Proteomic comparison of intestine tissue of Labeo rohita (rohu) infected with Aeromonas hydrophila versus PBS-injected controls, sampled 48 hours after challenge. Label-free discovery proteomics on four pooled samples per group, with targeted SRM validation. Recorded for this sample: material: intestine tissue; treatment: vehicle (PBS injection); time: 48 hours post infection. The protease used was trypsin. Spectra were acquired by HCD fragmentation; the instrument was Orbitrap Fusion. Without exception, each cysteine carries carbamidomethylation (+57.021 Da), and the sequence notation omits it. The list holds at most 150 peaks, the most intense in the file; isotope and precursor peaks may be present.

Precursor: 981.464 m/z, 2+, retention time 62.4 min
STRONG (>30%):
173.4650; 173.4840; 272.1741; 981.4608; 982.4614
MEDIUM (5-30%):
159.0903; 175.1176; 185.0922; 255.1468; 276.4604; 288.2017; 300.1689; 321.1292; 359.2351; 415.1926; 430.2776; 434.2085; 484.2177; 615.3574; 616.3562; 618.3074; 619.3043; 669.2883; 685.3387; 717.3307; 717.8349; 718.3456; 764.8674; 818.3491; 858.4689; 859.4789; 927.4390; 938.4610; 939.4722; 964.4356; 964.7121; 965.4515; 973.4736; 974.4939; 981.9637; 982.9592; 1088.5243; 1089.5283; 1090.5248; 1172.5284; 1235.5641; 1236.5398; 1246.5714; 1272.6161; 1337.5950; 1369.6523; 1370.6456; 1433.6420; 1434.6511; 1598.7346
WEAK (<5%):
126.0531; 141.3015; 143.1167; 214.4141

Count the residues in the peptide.
It has 18 residues.

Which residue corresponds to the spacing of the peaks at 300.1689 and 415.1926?
The match is aspartate (D): gap 115.0237, residue mass 115.0269.

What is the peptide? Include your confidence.
WIDNPTM[Oxidation]DDSGVGQAAIR 90%

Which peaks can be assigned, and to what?
159.09 W immonium, 175.12 y1, 272.17 a2, 288.20 y2, 300.17 b2, 359.24 y3, 415.19 b3, 430.28 y4, 615.36 y6, 616.36 y6 iso1, 717.33 y14^2+, 717.83 y14^2+ iso1, 858.47 y9, 859.48 y9 iso1, 1088.52 y11, 1089.53 y11 iso1, 1090.52 y11 iso2, 1235.56 y12, 1272.62 y13-CH4SO, 1369.65 y14-CH4SO, 1370.65 y14-CH4SO iso1, 1433.64 y14, 1434.65 y14 iso1, 1598.73 y16-CH4SO

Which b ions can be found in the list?
b2 and b3.

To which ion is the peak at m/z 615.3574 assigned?
Peak m/z 615.3574 -> y6: the last 6 residues (GQAAIR), charge 1+.

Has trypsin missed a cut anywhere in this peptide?
No, none.

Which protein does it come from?
Vinculin (ROHU_031525, A0A498LMD3), residues 503 to 520 (not unique: other genes encoding it, 2).